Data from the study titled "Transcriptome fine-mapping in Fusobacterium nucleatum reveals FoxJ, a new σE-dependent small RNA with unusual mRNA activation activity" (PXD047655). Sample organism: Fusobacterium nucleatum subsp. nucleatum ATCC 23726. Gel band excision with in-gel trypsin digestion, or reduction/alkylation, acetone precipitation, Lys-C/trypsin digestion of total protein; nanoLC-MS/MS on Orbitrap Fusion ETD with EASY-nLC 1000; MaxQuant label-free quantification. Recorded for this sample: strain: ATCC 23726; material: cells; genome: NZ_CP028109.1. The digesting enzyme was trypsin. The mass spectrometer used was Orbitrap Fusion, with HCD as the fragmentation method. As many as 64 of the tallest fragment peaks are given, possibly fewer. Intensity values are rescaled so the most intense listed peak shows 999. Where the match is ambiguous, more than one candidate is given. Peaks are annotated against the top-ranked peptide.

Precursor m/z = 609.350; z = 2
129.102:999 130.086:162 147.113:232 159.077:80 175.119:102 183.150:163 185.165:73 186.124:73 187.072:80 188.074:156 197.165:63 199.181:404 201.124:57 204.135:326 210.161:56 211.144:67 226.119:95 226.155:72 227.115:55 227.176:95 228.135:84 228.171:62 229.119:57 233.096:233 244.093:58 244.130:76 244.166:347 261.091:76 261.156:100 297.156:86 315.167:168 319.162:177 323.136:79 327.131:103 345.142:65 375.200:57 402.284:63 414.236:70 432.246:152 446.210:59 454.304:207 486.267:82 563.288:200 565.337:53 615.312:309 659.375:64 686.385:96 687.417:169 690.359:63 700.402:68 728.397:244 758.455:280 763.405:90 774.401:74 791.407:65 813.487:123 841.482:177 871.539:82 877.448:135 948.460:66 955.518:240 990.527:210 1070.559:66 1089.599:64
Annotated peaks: 147.113 y1 | 204.135 y2 | 319.162 y3 | 432.246 y4 | 563.288 y5 | 763.405 y7 | 877.448 y8 | 990.527 y9 | 1089.599 y10 | 228.171 b2 | 129.102 y1-H2O | 130.086 y1-NH3 | 186.124 y2-H2O | 414.236 y4-H2O | 210.161 b2-H2O | 211.144 b2-NH3 | 297.156 int INS-H2O | 315.167 int INS | 446.210 int NSIM
Best match: KVINSIMLDGK
Probability correct: 99%
Mods: none; Bond coverage: 9 of 10; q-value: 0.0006; Protein match: Small ribosomal subunit protein uS7 (rpsG, Q8RIM0); Protein positions: 25-35; Neutral mass: 1216.685 Da; Order not shown by the fragments: S5-I6